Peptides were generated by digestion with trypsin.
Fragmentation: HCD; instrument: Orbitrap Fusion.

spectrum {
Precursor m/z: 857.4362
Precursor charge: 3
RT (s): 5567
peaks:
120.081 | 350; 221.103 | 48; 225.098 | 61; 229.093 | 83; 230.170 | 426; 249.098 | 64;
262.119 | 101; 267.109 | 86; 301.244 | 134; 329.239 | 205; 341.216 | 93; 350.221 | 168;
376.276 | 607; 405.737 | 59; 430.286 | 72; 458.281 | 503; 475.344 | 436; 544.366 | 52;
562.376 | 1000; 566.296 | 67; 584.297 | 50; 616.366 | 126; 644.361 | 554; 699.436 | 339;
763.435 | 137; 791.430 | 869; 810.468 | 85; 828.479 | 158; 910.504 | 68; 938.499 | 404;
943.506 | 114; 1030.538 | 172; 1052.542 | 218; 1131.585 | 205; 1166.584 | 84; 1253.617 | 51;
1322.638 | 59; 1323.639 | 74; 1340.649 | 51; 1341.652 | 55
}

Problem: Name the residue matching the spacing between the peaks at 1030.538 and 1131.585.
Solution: The residue mass of threonine (T) is 101.048, which matches the gap of 101.047.

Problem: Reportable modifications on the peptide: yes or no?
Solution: Yes, modified as follows: a TMT 6/10/11-plex tag on the N-terminus and a TMT 6/10/11-plex tag on K18.

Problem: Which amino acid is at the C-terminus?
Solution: K, lysine.

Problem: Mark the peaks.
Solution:
- 376.276: y1
- 475.344: y2
- 562.376: y3
- 699.436: y4
- 350.221: y4^2+
- 828.479: y5
- 943.506: y6
- 1030.538: y7
- 1131.585: y8
- 566.296: y8^2+
- 329.239: b1
- 458.281: b2
- 644.361: b3
- 791.430: b4
- 938.499: b5
- 1052.542: b6
- 1166.584: b7
- 1253.617: b8
- 1340.649: b9
- 544.366: y3-18
- 341.216: y4-18^2+
- 810.468: y5-18
- 405.737: y5-18^2+
- 1322.638: b9-18
- 301.244: a1
- 430.286: a2
- 616.366: a3
- 763.435: a4
- 910.504: a5
- 225.098: internal HS
- 229.093: internal NN
- 249.098: internal EH-18
- 262.119: internal FN
- 267.109: internal EH
- 120.081: imm(F)
- 230.170: tag ion
- 1323.639: b9-18 isotope
- 1341.652: b9 isotope

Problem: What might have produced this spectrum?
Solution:
#1 (+229.16)-VEWFFNNSSVTSDEHSVK(+229.16) | 0.99

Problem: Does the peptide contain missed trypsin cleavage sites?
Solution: Count: 0.

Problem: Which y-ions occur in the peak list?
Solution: y1, y2, y3, y4, y5, y6, y7 and y8.

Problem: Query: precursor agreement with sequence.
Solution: From the calculated m/z, 857.4358, an error of +0.5 ppm follows.